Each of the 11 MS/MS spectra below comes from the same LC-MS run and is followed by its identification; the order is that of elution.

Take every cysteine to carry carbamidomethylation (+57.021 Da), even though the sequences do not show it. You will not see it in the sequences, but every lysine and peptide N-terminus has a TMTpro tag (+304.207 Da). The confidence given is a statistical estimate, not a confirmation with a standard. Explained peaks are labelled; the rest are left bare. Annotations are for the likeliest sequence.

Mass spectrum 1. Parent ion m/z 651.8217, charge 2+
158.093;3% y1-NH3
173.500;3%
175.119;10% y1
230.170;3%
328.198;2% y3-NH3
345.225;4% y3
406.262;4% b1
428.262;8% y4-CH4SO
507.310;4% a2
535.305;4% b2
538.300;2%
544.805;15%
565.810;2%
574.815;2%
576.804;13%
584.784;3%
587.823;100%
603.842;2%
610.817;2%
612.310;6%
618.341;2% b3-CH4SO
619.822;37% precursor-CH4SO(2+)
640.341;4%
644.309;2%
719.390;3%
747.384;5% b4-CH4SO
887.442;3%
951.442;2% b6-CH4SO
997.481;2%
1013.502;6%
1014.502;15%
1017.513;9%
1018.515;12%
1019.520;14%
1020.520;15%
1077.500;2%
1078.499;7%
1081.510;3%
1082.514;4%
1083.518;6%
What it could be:
* TEM(+15.99)EM(+15.99)GLR (0.90)
PTMs: oxidation on M3 and oxidation on M5; Precursor error: +0.6 ppm; Matched intensity: 25%; Protein: Hexokinase-1 (Hk1, P05708); Taxon: Rattus norvegicus

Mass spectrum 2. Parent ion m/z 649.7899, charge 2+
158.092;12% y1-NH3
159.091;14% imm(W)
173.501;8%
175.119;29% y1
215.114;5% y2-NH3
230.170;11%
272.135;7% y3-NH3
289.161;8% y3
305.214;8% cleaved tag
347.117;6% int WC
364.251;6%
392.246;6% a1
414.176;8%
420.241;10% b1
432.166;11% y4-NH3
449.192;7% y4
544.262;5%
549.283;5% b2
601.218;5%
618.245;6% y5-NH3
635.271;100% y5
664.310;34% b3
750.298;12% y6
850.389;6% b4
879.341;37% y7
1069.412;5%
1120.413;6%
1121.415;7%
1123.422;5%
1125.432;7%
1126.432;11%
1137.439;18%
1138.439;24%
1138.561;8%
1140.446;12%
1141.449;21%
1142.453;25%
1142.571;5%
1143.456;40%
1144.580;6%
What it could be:
* DEDWCGGR (0.99)
PTMs: only the fixed ones; Precursor error: -2.3 ppm; Matched intensity: 57%; Protein: Kalirin (Kalrn, P97924); Taxon: Rattus norvegicus

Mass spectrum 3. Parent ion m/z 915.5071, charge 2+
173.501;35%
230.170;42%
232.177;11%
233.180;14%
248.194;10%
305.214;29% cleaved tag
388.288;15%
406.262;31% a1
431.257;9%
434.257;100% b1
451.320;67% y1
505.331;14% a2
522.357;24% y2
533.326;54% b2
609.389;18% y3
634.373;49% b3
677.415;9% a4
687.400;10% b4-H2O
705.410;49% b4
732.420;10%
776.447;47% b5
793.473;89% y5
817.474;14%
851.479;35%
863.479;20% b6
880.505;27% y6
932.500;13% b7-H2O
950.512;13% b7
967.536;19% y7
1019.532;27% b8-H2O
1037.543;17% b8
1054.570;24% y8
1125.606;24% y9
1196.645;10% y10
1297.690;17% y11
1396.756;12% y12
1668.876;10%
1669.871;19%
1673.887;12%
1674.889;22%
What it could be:
* EVTAASSSPSSAK (0.99)
PTMs: only the fixed ones; Precursor error: -1.7 ppm; Matched intensity: 76%

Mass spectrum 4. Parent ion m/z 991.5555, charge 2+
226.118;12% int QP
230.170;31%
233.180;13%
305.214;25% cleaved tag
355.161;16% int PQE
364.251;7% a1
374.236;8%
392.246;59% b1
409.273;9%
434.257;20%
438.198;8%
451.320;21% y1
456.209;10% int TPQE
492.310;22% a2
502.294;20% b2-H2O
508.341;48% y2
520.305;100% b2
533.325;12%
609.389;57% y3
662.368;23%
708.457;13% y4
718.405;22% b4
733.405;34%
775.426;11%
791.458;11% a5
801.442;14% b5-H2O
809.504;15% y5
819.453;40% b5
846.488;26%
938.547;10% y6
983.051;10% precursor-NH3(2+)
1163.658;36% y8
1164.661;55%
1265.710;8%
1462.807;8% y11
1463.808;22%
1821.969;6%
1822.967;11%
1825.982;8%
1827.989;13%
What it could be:
* SQPTTPQETVTGK (0.99)
PTMs: only the fixed ones; Precursor error: -0.6 ppm; Matched intensity: 64%; Protein: Protein piccolo (Pclo, Q9JKS6); Taxon: Rattus norvegicus

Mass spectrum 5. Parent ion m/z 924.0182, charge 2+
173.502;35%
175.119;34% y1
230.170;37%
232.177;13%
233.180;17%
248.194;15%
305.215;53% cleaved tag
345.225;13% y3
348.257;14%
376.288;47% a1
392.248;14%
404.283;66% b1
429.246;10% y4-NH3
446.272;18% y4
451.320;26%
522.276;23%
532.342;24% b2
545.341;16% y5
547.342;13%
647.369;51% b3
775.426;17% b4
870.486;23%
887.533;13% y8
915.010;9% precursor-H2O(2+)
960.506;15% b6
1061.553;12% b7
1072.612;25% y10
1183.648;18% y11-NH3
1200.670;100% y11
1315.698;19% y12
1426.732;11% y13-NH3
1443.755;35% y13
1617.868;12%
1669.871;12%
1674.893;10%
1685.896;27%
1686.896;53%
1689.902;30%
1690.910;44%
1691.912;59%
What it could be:
* VQDQGQTLQVTGLR (0.99)
PTMs: only the fixed ones; Precursor error: -0.8 ppm; Matched intensity: 56%; Protein: Aldehyde dehydrogenase family 16 member A1 (Aldh16a1, Q3T1L0); Taxon: Rattus norvegicus

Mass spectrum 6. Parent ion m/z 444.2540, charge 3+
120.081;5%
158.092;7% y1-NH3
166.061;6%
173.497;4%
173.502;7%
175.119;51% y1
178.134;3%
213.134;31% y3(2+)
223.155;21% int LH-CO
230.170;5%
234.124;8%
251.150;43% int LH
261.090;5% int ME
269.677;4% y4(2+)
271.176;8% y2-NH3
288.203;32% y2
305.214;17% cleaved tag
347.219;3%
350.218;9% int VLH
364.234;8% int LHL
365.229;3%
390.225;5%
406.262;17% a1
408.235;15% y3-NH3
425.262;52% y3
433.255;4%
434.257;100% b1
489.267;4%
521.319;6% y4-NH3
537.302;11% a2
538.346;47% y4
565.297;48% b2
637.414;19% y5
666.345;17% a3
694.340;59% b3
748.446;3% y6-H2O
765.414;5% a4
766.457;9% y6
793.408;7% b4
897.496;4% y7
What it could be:
* EMEVLHLR (0.99)
PTMs: only the fixed ones; Precursor error: +0.2 ppm; Matched intensity: 92%

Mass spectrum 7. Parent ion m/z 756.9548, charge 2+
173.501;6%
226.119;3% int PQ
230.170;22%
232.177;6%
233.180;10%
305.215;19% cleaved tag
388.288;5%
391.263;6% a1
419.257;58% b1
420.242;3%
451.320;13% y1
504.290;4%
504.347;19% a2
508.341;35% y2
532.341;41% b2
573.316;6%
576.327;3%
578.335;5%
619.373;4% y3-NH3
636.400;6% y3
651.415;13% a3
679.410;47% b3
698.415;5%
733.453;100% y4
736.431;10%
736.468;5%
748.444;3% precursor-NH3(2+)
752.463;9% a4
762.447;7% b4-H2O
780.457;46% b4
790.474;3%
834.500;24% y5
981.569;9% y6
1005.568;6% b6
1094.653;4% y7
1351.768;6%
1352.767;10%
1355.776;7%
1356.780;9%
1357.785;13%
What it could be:
* NLFTPQGK (0.99)
PTMs: only the fixed ones; Precursor error: -0.4 ppm; Matched intensity: 77%; Protein: Mitochondrial carnitine/acylcarnitine carrier protein (Slc25a20, P97521); Taxon: Rattus norvegicus

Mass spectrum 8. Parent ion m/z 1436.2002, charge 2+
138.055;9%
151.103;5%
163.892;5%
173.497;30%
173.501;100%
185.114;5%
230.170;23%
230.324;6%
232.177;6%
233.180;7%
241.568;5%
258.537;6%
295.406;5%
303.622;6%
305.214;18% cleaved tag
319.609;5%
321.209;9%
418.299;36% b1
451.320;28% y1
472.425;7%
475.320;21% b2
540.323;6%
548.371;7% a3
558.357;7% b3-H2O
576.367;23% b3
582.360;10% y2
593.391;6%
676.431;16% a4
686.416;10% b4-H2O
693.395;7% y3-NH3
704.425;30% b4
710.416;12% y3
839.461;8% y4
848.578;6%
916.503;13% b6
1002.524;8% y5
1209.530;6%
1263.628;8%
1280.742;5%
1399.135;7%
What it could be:
* LGTQPDSGSSTYQENYEQMK (0.99)
PTMs: only the fixed ones; Precursor error: -1.1 ppm; Matched intensity: 47%; Protein: Methylcrotonoyl-CoA carboxylase beta chain, mitochondrial (Mccc2, Q5XIT9); Taxon: Rattus norvegicus

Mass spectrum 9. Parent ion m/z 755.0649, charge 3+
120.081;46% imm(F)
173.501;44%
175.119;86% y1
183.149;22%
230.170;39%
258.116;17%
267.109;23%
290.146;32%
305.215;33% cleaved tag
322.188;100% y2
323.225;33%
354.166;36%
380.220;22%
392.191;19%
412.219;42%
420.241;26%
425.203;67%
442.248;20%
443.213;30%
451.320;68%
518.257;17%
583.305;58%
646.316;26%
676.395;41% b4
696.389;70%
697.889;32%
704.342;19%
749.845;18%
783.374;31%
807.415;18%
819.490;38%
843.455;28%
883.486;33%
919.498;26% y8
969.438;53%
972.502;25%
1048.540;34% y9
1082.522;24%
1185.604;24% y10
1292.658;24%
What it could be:
* GVTNM(+15.99)ALAHEIVVNGDFR (0.90)
PTMs: oxidation on M5; Precursor error: -1.0 ppm; Matched intensity: 27%; Protein: T-complex 11 like 1 (Tcp11l1, A0A8I5ZPS2); Taxon: Rattus norvegicus

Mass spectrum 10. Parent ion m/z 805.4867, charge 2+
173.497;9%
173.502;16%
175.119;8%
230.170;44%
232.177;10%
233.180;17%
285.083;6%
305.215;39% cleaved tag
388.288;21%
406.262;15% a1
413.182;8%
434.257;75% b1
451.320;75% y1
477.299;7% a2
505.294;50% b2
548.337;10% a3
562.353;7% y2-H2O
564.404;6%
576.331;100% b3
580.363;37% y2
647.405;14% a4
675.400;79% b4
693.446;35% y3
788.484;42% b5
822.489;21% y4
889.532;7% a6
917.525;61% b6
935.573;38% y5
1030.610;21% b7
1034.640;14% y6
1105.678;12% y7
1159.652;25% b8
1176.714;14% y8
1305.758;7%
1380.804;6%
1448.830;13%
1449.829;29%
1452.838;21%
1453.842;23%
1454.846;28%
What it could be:
* EAAVLELEK (0.99)
PTMs: only the fixed ones; Precursor error: +0.3 ppm; Matched intensity: 75%

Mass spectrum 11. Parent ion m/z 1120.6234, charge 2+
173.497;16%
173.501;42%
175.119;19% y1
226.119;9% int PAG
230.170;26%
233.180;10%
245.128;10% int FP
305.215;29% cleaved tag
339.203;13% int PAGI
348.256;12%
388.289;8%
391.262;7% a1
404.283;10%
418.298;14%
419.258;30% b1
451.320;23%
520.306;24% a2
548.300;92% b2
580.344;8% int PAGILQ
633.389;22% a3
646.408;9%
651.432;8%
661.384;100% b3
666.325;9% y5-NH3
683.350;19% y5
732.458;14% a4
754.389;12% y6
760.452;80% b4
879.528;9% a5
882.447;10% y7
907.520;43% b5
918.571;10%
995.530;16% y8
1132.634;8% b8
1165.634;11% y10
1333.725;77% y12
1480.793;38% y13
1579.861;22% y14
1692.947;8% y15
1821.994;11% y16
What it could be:
* NEIVFPAGILQAPFYTR (0.99)
PTMs: only the fixed ones; Precursor error: -0.1 ppm; Matched intensity: 80%; Protein: Endothelin-converting enzyme 1 (Ece1, P42893); Taxon: Rattus norvegicus

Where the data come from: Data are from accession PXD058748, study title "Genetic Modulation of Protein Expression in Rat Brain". Species sampled: Rattus norvegicus. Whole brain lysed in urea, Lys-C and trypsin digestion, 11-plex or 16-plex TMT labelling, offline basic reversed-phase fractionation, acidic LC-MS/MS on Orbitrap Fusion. Sample details: material: whole brain. The protease used was trypsin. The peptide ions were fragmented by HCD; the mass spectrometer was Orbitrap Fusion.